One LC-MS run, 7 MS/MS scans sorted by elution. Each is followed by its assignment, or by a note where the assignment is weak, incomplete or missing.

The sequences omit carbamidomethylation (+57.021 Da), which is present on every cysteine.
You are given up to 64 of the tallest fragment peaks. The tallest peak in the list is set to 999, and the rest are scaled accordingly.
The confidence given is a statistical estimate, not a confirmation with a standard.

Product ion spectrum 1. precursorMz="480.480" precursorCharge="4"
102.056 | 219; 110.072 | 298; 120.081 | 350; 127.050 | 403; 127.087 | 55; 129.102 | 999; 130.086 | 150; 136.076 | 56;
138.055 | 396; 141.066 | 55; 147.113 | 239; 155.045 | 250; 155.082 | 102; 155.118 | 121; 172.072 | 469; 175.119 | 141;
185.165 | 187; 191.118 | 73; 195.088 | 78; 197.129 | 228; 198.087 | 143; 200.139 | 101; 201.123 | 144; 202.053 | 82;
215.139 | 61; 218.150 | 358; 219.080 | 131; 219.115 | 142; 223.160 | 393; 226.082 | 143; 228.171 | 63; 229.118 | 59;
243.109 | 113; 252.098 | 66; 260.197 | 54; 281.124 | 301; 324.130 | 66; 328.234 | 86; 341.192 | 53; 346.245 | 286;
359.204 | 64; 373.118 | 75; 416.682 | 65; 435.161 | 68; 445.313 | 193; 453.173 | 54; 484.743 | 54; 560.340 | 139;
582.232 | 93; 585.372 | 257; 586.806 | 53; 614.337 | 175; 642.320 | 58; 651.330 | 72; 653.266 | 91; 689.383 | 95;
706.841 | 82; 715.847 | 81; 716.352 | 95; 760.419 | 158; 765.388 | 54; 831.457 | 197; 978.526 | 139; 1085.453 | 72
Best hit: GNAM[+15.9949]VEEGHFAAEDVKAK
ID confidence: firm, 99%
Close rivals: none close
From protein: Spectrin alpha chain, non-erythrocytic 1 (SPTAN1, Q13813); Position in protein: 847-864; Protein's organism: Homo sapiens; Neutral mass: 1917.891 Da
Peak identities: 102.056 is imm. E, 110.072 is imm. H, 120.081 is imm. F, 129.102 is y1-H2O, 130.086 is y1-NH3, 147.113 is y1, 155.045 is b2-NH3, 172.072 is b2, 191.118 is int FA-CO, 195.088 is int GH, 200.139 is y2-H2O, 201.123 is y2-NH3, 218.150 is y2, 219.080 is int AM[+15.9949], 219.115 is int FA, 223.160 is y4^2+, 226.082 is b3-NH3, 228.171 is int VK, 229.118 is int VE, 243.109 is b3, 324.130 is int EGH, 328.234 is y3-H2O, 346.245 is y3, 373.118 is b4-NH3, 445.313 is y4, 453.173 is int EEGH, 560.340 is y5, 586.806 is y11^2+, 642.320 is y12-H2O^2+, 651.330 is y12^2+, 689.383 is y6, 706.841 is y13-H2O^2+, 715.847 is y13^2+, 716.352 is y13^2+ isotope, 760.419 is y7, 765.388 is y14^2+, 831.457 is y8, 978.526 is y9

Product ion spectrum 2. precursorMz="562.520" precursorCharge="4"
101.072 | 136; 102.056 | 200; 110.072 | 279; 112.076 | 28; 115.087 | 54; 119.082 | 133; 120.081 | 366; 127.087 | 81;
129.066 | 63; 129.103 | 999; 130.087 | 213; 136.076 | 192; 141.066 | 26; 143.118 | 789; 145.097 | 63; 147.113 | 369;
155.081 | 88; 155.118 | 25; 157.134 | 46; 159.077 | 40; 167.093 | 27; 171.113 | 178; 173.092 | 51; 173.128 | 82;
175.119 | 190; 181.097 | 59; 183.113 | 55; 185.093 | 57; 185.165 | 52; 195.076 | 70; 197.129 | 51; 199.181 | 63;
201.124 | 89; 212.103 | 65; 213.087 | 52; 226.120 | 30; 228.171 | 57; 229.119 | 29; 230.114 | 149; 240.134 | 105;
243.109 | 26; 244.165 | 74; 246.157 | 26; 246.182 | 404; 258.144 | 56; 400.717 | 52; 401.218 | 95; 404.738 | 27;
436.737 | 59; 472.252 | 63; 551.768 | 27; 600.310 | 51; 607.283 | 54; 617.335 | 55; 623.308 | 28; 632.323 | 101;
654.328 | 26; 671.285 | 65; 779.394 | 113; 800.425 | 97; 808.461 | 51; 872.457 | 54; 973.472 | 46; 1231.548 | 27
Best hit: AVTQKGNAM[+15.9949]VEEGHFAAEDVK
ID confidence: good, 90%
Close rivals: none close
From protein: Spectrin alpha chain, non-erythrocytic 1 (SPTAN1, Q13813); Position in protein: 842-862; Protein's organism: Homo sapiens; Neutral mass: 2246.051 Da
Peak identities: 101.072 is imm. Q, 102.056 is imm. E, 110.072 is imm. H, 120.081 is imm. F, 129.103 is y1-H2O, 130.087 is y1-NH3, 143.118 is a2, 147.113 is y1, 171.113 is b2, 173.128 is int VT-CO, 183.113 is int VT-H2O, 201.124 is int VT, 212.103 is int TQ-H2O, 228.171 is y2-H2O, 229.119 is int VE, 230.114 is int TQ, 243.109 is int GNA, 244.165 is a3, 246.182 is y2, 551.768 is y10^2+, 607.283 is y11-H2O^2+, 632.323 is y6, 779.394 is y7, 973.472 is y9, 1231.548 is y11

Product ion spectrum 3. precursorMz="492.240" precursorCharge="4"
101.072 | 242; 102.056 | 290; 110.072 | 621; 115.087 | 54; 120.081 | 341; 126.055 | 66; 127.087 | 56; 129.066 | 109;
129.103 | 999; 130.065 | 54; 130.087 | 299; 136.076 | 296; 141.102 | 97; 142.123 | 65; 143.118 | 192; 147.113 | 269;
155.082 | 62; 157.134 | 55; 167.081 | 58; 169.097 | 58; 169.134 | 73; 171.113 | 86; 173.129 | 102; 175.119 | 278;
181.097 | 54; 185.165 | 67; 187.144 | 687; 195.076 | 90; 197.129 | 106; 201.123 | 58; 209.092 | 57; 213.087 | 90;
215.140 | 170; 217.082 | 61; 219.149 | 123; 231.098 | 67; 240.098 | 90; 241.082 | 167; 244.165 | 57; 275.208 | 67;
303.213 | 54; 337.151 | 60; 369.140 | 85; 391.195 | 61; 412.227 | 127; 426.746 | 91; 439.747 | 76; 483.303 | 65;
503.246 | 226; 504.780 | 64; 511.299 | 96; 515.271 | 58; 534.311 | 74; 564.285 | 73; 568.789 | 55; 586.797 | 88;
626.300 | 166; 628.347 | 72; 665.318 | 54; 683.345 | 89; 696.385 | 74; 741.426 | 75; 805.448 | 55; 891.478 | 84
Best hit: TIEEQ[+0.9840]LDEEHLESHKK
ID confidence: good, 95%
Close rivals: none close
From protein: PALM2-AKAP2 fusion protein (PALM2AKAP2, Q9Y2D5); Position in protein: 480-495; Protein's organism: Homo sapiens; Neutral mass: 1964.931 Da
Peak identities: 102.056 is imm. E, 110.072 is imm. H, 129.103 is y1-H2O, 130.087 is y1-NH3, 147.113 is y1, 187.144 is a2, 197.129 is b2-H2O, 215.140 is b2, 275.208 is y2, 439.747 is y7^2+, 568.789 is y9^2+, 626.300 is y10^2+, 628.347 is y5, 741.426 is y6

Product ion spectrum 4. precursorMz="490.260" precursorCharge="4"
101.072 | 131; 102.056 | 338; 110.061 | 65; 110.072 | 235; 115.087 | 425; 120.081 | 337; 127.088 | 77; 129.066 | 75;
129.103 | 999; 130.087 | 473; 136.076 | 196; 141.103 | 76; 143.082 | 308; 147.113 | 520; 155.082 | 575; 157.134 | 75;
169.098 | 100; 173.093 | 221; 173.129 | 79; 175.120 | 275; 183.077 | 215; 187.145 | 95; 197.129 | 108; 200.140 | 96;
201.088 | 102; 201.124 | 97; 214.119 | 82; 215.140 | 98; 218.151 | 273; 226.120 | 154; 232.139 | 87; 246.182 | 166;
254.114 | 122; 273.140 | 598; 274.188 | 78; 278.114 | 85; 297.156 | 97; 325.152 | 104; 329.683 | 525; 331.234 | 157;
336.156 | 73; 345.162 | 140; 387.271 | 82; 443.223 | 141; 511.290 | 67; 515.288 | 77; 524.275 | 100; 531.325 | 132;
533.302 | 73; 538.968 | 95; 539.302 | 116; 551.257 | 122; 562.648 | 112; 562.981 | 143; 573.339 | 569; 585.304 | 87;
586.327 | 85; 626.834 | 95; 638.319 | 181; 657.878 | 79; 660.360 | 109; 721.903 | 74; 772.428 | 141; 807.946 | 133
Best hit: EAAAATQKRQELEAELAK as its M+1 isotope
ID confidence: good, 85%
Close rivals: none close
From protein: Plectin (PLEC, Q15149); Position in protein: 1879-1896; Protein's organism: Homo sapiens; Neutral mass: 1957.011 Da (M+1 peak)
Peak identities: 101.072 is imm. Q, 102.056 is a1, 129.103 is y1-H2O, 130.087 is y1-NH3, 147.113 is y1, 173.093 is a2, 183.077 is b2-H2O, 200.140 is y2-H2O, 201.088 is b2, 201.124 is y2-NH3, 214.119 is int AAA, 218.151 is y2, 254.114 is b3-H2O, 325.152 is b4-H2O, 331.234 is y3, 515.288 is y13^3+, 538.968 is y14^3+, 539.302 is y14^3+ isotope, 562.648 is y15^3+, 562.981 is y15^3+ isotope, 586.327 is y16^3+, 657.878 is y11^2+, 660.360 is y6, 721.903 is y12^2+, 772.428 is y13^2+, 807.946 is y14^2+

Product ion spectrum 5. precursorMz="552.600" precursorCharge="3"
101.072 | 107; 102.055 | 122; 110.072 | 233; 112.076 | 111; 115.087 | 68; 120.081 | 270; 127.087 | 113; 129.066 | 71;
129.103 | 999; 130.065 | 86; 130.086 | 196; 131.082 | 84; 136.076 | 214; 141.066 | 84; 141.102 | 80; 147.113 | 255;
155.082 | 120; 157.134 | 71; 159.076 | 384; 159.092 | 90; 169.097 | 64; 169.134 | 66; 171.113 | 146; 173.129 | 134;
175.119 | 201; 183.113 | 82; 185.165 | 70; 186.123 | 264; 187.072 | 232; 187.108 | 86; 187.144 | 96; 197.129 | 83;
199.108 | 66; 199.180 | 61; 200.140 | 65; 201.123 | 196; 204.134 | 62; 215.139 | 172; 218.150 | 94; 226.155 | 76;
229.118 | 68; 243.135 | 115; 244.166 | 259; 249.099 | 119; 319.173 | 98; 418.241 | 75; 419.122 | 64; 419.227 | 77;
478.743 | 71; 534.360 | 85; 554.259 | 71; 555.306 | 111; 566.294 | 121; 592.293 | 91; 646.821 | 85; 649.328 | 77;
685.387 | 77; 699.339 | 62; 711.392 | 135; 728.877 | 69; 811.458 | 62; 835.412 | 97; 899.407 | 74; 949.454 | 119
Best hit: DAISAGKNWM[+15.9949]FSNAK
ID confidence: good, 90%
Close rivals: none close
From protein: Calcium homeostasis endoplasmic reticulum protein (CHERP, Q8IWX8); Position in protein: 171-185; Protein's organism: Homo sapiens; Neutral mass: 1654.778 Da
Peak identities: 120.081 is imm. F, 129.103 is y1-H2O, 130.086 is y1-NH3, 147.113 is y1, 159.076 is a2, 159.092 is imm. W, 187.072 is b2, 200.140 is y2-H2O, 201.123 is y2-NH3, 218.150 is y2, 419.227 is y4, 566.294 is y5, 649.328 is y6-CH4SO, 835.412 is y7-CH4SO, 899.407 is y7, 949.454 is y8-CH4SO

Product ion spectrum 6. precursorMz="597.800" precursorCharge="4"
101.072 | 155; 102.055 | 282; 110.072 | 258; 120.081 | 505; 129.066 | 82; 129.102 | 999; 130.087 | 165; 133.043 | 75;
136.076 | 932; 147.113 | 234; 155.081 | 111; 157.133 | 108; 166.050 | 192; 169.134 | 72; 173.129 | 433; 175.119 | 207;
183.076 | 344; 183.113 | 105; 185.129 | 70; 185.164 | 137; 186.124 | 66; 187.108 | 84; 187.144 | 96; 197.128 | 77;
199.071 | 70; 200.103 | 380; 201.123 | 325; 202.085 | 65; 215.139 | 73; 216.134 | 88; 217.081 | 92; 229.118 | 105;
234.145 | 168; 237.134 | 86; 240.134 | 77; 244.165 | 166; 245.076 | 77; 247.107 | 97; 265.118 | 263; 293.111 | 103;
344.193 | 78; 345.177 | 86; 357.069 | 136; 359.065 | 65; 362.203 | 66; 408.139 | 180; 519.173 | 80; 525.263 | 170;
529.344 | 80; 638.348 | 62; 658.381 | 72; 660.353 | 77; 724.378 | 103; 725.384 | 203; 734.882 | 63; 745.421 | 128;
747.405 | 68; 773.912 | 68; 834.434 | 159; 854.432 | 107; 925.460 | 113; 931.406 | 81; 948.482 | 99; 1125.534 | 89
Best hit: AQYEDIAQKSKAEAESLYQSK as its M+1 isotope
ID confidence: good, 90%
Close rivals: none close
From protein: Keratin, type II cytoskeletal 1 (KRT1, P04264); Position in protein: 356-376; Protein's organism: Homo sapiens; Neutral mass: 2387.171 Da (M+1 peak)
Peak identities: 101.072 is imm. Q, 102.055 is imm. E, 129.102 is y1-H2O, 130.087 is y1-NH3, 136.076 is imm. Y, 147.113 is y1, 183.076 is b2-NH3, 200.103 is b2, 216.134 is y2-H2O, 234.145 is y2, 344.193 is y3-H2O, 345.177 is y3-NH3, 362.203 is y3, 408.139 is int YED, 525.263 is y4, 638.348 is y5, 725.384 is y6, 734.882 is y13^2+, 834.434 is y15^2+, 854.432 is y7, 925.460 is y8, 948.482 is y17^2+, 1125.534 is y10

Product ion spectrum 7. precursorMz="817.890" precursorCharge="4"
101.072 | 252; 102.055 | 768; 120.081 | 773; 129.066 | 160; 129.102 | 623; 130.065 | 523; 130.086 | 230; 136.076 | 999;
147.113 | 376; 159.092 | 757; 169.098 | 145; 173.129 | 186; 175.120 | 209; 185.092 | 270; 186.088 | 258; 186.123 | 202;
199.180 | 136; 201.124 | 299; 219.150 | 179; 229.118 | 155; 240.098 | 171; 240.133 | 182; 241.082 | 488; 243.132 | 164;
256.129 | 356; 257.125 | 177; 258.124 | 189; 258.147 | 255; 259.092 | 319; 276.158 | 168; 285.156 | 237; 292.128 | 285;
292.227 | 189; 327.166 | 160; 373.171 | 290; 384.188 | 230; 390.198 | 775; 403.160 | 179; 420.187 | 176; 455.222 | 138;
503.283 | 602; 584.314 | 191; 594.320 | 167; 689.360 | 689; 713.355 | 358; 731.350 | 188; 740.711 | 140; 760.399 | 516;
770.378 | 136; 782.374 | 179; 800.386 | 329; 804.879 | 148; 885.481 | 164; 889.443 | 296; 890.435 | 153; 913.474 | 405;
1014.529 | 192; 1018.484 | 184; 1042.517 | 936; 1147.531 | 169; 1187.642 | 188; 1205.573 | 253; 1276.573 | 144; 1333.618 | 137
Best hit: GQRLEESLEYQQFVANVEEEEAWINEK as its M+1 isotope
ID confidence: tentative, 45%
Close rivals: GQRLEESLEYQQFVAN[+0.9840]VEEEEAWINEK - tentative, 40%
From protein: Spectrin alpha chain, non-erythrocytic 1 (SPTAN1, Q13813); Position in protein: 1863-1889; Protein's organism: Homo sapiens; Neutral mass: 3267.531 Da (M+1 peak)
Peak identities for the first candidate: 101.072 is imm. Q, 102.055 is imm. E, 120.081 is imm. F, 129.102 is y1-H2O, 130.086 is y1-NH3, 136.076 is imm. Y, 147.113 is y1, 159.092 is imm. W, 173.129 is int SL-CO, 186.088 is b2, 201.124 is int SL, 229.118 is int VE, 241.082 is int EE-H2O, 243.132 is int LE, 257.125 is int QQ, 258.124 is int AW, 258.147 is y2-H2O, 259.092 is int EE, 276.158 is y2, 285.156 is int VAN, 292.128 is int YQ, 373.171 is y3-NH3, 390.198 is y3, 420.187 is int YQQ, 503.283 is y4, 584.314 is b5, 689.360 is y5, 713.355 is b6, 731.350 is b12^2+, 760.399 is y6, 782.374 is b7-H2O, 800.386 is b7, 804.879 is b13^2+, 885.481 is a8, 889.443 is y7, 913.474 is b8, 1018.484 is y8, 1042.517 is b9, 1147.531 is y9, 1205.573 is b10, 1276.573 is y10

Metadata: Organism: Homo sapiens. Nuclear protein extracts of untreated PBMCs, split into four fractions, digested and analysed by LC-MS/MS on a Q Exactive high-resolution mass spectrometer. Sample conditions: material: peripheral blood mononuclear cells; treatment: untreated control; extract: nuclear proteins; method: Q Exactive LC-MS/MS. Proteolysis: trypsin. MS/MS fragmentation: HCD.